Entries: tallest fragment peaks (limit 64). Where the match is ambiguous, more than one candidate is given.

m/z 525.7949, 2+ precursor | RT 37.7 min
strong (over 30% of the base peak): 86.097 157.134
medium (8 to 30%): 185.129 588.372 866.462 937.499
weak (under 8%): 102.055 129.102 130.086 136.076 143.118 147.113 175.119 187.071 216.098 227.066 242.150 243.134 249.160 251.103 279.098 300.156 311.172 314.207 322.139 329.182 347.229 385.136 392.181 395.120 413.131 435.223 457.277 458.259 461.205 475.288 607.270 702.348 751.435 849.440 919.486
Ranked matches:
1. IAN[Deamidated]YIQSLK [near certain]
Modifications: deamidation on N3; Precursor error: -0.4 ppm; Source protein: Small ribosomal subunit protein uS9 (rpsI, P73293); Observed mass: 1049.575 Da
Peak identities:
86.10: Imm-L/I
157.13: a2
866.46: y7
185.13: b2
937.50: y8
588.37: y5
347.23: y3
751.44: y6
475.29: y4
187.07: internal AN[Deamidated]
251.10: internal N[Deamidated]Y-CO
136.08: Imm-Y
147.11: y1
279.10: internal N[Deamidated]Y
129.10: y1-H2O
458.26: y4-NH3
457.28: y4-H2O
392.18: internal N[Deamidated]YI
329.18: internal IQS
849.44: y7-NH3
242.15: internal IQ
216.10: internal QS
311.17: internal IQS-H2O
300.16: b3
130.09: y1-NH3
919.49: y8-H2O

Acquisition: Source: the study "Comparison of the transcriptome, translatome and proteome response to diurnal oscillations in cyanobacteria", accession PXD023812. The sample was taken from Synechocystis sp. PCC 6803 substr. GT-I. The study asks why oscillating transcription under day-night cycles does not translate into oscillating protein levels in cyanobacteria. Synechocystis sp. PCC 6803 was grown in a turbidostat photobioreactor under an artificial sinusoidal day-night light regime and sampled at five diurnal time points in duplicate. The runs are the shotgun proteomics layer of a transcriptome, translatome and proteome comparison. Recorded for this sample: strain: PCC 6803 substrain GT-I; material: cells; medium: BG-11; setting: turbidostat photobioreactor, artificial day-night light regime, 7% CO2. The peptides come from proteins digested with trypsin. For these measurements the instrument was Q Exactive HF and fragmentation was done by HCD.